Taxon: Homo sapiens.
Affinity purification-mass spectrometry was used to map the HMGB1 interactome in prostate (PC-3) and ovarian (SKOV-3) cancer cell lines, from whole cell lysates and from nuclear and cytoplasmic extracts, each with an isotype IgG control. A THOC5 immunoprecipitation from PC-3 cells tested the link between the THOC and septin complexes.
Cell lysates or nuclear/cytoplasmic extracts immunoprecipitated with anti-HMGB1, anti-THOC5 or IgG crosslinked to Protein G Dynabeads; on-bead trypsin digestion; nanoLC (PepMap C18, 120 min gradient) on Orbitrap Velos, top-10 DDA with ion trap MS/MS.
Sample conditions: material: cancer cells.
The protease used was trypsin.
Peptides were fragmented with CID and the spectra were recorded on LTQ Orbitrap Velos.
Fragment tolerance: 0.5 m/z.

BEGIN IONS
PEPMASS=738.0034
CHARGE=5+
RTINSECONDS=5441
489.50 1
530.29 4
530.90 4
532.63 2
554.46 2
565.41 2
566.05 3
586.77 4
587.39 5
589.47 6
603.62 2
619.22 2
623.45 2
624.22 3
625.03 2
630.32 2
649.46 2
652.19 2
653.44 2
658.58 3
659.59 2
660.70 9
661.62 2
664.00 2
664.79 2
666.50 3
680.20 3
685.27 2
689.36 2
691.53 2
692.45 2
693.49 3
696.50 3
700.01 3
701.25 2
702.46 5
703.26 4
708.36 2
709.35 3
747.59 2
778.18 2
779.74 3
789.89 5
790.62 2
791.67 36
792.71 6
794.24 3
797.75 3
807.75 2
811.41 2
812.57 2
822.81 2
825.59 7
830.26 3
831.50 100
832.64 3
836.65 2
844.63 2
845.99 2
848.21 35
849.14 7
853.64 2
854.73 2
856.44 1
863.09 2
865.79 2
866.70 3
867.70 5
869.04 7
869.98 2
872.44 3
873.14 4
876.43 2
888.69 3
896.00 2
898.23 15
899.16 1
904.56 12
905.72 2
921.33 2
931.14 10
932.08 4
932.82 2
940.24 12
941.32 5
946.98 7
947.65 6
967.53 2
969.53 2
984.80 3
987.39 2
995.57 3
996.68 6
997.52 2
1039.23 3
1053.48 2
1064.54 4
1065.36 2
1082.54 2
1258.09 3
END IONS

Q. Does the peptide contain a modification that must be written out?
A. No, there is none to report.

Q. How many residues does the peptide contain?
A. The peptide has 32 residues.

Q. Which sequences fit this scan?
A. SLEEIYLFSLPIKESEIIDFFLGASLKDEVLK
Reliability: 0.99

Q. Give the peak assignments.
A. 831.50 = y22^3; 791.67 = y14^2; 848.21 = y15^2 or b7; 898.23 = y24^3; 940.24 = b16^2; 904.56 = y16^2; 931.14 = b16-H2O^2; 660.70 = y12^2; 1064.54 = b9-H2O; 995.57 = b8; 1065.36 = b9-H2O M+1

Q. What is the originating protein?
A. Small ribosomal subunit protein uS5 (RPS2, P15880), residues 77 to 108.

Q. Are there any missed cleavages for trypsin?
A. Number missed: 2, directly after K13 and K27.